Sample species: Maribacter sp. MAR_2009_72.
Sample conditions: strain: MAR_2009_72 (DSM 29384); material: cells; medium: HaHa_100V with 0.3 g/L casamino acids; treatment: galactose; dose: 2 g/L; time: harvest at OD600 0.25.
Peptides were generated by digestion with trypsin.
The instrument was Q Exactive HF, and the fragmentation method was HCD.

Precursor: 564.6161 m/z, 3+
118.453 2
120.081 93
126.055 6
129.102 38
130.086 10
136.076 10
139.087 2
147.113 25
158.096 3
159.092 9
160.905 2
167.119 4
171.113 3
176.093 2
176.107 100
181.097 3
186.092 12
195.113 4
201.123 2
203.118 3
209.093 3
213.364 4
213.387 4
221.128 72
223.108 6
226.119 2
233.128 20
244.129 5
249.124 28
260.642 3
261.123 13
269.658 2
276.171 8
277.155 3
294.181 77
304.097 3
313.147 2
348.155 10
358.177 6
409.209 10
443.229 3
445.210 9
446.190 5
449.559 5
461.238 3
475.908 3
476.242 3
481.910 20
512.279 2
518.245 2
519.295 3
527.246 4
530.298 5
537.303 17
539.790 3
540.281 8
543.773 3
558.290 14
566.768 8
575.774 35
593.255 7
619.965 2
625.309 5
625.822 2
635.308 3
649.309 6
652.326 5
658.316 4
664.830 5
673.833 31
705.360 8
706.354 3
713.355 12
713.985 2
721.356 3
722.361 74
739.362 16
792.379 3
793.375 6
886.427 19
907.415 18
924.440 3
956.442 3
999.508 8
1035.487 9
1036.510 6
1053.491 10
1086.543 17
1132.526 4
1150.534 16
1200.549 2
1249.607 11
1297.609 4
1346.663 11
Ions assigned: 147.113 y1, 294.181 y2, 409.209 y3, 537.303 y4, 652.326 y5, 739.362 y6, 886.427 y7, 999.508 y8, 1086.543 y9, 543.773 y9²⁺, 1249.607 y10, 625.309 y10²⁺, 1346.663 y11, 673.833 y11²⁺, 449.559 y11³⁺, 722.361 y12²⁺, 481.910 y12³⁺, 249.124 b2, 443.229 b4, 129.102 y1-H2O, 130.086 y1-NH3, 276.171 y2-H2O, 277.155 y2-NH3, 519.295 y4-H2O, 260.642 y4-NH3²⁺, 635.308 y5-NH3, 721.356 y6-H2O, 664.830 y11-H2O²⁺, 713.355 y12-H2O²⁺, 221.128 a2, 167.119 int. PP-CO, 195.113 int. PP, 201.123 int. SL, 233.128 int. PY-CO, 244.129 int. DK, 261.123 int. PY, 348.155 int. PYS, 358.177 int. PPY, 445.210 int. PPYS, 446.190 int. SDKD, 461.238 int. PYSL, 558.290 int. PPYSL, 705.360 int. PPYSLF, 120.081 imm. F, 136.076 imm. Y
Rank 1: FTPPYSLFSDKDFK - almost certain
Precursor mass error: +1.3 ppm; Bond coverage: 12 of 13; Measured neutral mass: 1690.826 Da; Stretches of unproven order: F1-T2